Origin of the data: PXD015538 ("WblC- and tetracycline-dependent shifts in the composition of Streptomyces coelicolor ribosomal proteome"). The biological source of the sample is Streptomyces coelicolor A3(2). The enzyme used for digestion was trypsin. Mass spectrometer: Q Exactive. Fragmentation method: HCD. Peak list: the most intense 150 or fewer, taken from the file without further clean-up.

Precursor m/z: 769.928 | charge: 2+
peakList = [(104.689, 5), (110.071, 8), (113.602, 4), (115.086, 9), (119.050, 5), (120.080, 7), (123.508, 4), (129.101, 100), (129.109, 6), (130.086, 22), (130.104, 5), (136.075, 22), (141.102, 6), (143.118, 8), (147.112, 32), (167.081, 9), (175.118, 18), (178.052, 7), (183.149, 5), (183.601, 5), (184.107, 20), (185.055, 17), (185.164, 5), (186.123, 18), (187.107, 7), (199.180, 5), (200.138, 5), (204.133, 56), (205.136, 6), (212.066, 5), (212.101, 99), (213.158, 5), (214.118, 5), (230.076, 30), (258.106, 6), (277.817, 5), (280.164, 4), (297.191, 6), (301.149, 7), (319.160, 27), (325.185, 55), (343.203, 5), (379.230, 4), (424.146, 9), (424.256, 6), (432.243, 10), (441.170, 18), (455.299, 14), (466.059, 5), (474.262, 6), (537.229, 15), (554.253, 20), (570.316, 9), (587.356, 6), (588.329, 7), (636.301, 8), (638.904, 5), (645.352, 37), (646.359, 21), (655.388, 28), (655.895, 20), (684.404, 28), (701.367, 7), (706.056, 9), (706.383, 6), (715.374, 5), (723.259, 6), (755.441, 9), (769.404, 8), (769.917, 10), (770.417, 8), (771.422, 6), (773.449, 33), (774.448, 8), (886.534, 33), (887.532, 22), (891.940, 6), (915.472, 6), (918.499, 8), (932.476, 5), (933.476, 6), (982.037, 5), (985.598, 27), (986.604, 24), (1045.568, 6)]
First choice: DNPNLVIKGGVLDGK
Probability: 0.99
Modifications: none
Molecular formula: C67H115N19O22
Calculated monoisotopic mass: 1537.8464 Da
Share of listed intensity explained: 71%
Bond coverage: 11 of 14
Organism: Streptomyces coelicolor
Observed mass: 1537.841 Da
Order not shown by the fragments: D1-N2, P3-N4, G10-V11
Ions assigned:
147.112 y1
204.133 y2
319.160 y3
432.243 y4
588.329 y6
645.352 y7
773.449 y8
886.534 y9
985.598 y10
655.388 y13^2
230.076 b2
441.170 b4
554.253 b5
129.101 y1-18
130.086 y1-17
186.123 y2-18
187.107 y2-17
301.149 y3-18
570.316 y6-18
755.441 y8-18
212.066 b2-18
424.146 b4-17
537.229 b5-17
636.301 b6-17
184.107 internal NP-28
185.164 internal LV-28
212.101 internal NP
213.158 internal LV
214.118 internal GGV
325.185 internal PNL
424.256 internal PNLV
130.104 y1-18 iso1
205.136 y2 iso1
646.359 y7 iso1
655.895 y13^2 iso1
774.448 y8 iso1
887.532 y9 iso1
986.604 y10 iso1